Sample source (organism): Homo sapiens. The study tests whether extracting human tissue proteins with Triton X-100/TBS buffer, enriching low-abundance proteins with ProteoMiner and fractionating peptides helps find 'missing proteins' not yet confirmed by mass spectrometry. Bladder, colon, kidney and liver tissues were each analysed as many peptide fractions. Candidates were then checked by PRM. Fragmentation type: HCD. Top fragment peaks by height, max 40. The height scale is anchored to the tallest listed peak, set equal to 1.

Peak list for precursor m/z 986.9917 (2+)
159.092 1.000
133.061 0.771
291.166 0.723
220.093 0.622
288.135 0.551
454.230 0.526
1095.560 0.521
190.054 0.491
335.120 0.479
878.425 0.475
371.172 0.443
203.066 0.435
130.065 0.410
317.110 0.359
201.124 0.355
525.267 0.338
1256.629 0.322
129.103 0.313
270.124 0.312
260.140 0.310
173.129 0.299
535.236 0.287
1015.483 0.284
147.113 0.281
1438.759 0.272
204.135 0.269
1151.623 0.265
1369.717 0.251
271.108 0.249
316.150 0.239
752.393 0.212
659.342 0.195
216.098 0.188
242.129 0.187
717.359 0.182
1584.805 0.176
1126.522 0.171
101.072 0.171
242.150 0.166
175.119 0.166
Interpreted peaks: 101.072 = immonium Q, 133.061 = y1, 159.092 = immonium W, 173.129 = int. VT-CO, 201.124 = int. VT, 203.066 = y2-NH3, 216.098 = int. SQ, 220.093 = y2, 242.150 = int. QL, 260.140 = a2, 270.124 = b2-H2O, 288.135 = b2, 316.150 = int. TVD, 317.110 = y3-H2O, 335.120 = y3, 371.172 = b3-H2O, 535.236 = y5, 659.342 = int. PFVTVD, 717.359 = b6, 878.425 = y8, 1015.483 = y9, 1095.560 = b9, 1126.522 = y10-NH3, 1256.629 = y11, 1369.717 = y12, 1438.759 = b12, 1584.805 = y14
Proposed peptide: WTTSQLLQHPFVTVDSN, probability 99%
Chemical formula: C89H133N23O28
Calculated monoisotopic mass: 1971.9690 Da
Precursor error: -0.1 ppm
Matched intensity: 69%
Cleavages seen: 10 of 16
Protein's organism: Homo sapiens
Measured neutral mass: 1971.969 Da